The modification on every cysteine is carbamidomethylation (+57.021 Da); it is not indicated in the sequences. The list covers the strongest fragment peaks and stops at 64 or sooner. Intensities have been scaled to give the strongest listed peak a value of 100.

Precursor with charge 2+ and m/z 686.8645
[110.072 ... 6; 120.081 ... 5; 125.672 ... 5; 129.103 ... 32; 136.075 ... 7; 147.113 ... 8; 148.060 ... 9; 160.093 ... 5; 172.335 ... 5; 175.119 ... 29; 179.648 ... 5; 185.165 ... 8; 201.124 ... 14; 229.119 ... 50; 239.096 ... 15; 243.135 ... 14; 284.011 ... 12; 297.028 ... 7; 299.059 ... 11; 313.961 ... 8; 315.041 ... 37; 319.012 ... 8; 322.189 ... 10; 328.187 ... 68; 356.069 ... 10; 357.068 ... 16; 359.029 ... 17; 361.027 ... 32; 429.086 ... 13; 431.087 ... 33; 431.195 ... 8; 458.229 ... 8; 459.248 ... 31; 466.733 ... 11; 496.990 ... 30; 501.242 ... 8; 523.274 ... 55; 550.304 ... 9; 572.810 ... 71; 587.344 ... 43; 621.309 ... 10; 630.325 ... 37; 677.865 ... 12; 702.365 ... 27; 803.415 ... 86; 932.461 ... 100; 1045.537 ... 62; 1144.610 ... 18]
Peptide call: IDVLETDKHFR
Confidence: 99%
Mods: none; Elemental formula: C61H97N17O19; Monoisotopic mass: 1371.7147 Da; Matched intensity: 67%; Cleavages seen: 10 of 10; From protein: Nucleobindin-2 (NUCB2, P80303); Position in protein: 62-72
Explained peaks:
[110.072 ... 6 = Imm-H; 120.081 ... 5 = Imm-F; 125.672 ... 5 = none; 129.103 ... 32 = none; 136.075 ... 7 = none; 147.113 ... 8 = none; 148.060 ... 9 = none; 160.093 ... 5 = none; 172.335 ... 5 = none; 175.119 ... 29 = y1; 179.648 ... 5 = none; 185.165 ... 8 = none; 201.124 ... 14 = a2; 229.119 ... 50 = b2; 239.096 ... 15 = none; 243.135 ... 14 = LE internal; 284.011 ... 12 = none; 297.028 ... 7 = none; 299.059 ... 11 = none; 313.961 ... 8 = none; 315.041 ... 37 = none; 319.012 ... 8 = none; 322.189 ... 10 = y2; 328.187 ... 68 = b3; 356.069 ... 10 = none; 357.068 ... 16 = none; 359.029 ... 17 = none; 361.027 ... 32 = none; 429.086 ... 13 = none; 431.087 ... 33 = none; 431.195 ... 8 = none; 458.229 ... 8 = none; 459.248 ... 31 = y3; 466.733 ... 11 = y7²⁺; 496.990 ... 30 = none; 501.242 ... 8 = none; 523.274 ... 55 = y8²⁺; 550.304 ... 9 = none; 572.810 ... 71 = y9²⁺; 587.344 ... 43 = y4; 621.309 ... 10 = y10-H2O²⁺; 630.325 ... 37 = y10²⁺; 677.865 ... 12 = precursor-H2O²⁺; 702.365 ... 27 = y5; 803.415 ... 86 = y6; 932.461 ... 100 = y7; 1045.537 ... 62 = y8; 1144.610 ... 18 = y9]

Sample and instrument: Species of origin: Homo sapiens. Spectra were acquired by HCD fragmentation.